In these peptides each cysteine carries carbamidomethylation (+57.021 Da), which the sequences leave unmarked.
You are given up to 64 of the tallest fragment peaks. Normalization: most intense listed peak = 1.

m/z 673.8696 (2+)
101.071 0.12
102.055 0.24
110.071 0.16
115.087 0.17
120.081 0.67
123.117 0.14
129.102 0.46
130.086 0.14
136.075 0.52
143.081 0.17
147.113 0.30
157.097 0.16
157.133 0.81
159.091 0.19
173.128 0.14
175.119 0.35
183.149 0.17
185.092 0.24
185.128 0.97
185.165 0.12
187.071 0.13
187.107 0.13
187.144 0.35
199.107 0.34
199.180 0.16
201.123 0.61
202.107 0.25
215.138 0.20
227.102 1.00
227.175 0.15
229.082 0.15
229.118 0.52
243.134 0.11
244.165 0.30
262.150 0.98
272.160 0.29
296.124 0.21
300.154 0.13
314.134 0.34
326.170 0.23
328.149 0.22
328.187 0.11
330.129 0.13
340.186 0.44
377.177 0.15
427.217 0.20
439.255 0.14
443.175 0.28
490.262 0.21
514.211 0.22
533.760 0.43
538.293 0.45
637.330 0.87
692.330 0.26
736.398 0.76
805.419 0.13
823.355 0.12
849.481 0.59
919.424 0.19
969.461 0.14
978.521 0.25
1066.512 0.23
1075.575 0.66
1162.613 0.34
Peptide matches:
* ALSPELVFLDSR [0.99]
Chemical formula: C61H99N15O19 | Calculated monoisotopic mass: 1345.7242 Da | Explained intensity: 67% | Protein's organism: Ectocarpus siliculosus | Observed mass: 1345.725 Da | Residues whose order the peaks leave open: A1-L2
Labelled peaks: 175.119 y1 +R | 262.150 y2 +S | 377.177 y3 +D | 490.262 y4 +L | 637.330 y5 +F | 736.398 y6 +V | 849.481 y7 +L | 978.521 y8 +E | 1075.575 y9 +P | 538.293 y9++ | 1162.613 y10 +S | 185.128 b2 +AL | 272.160 b3 +S | 157.133 a2 | 244.165 a3 | 157.097 SP-CO internal | 173.128 LS-CO internal | 185.092 SP internal | 199.107 PE-CO internal | 201.123 LS internal | 215.138 EL-CO internal | 227.102 PE internal | 229.118 LD internal | 243.134 EL internal | 296.124 SPE-H2O internal | 314.134 SPE internal | 340.186 PEL internal | 427.217 LSPE internal | 439.255 PELV internal | 102.055 imm E | 120.081 imm F

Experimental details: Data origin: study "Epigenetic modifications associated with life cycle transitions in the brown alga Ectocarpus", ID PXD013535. The sample material stems from Ectocarpus siliculosus. Digestion enzyme: trypsin. Spectra were acquired by HCD fragmentation; the instrument was Q Exactive HF-X.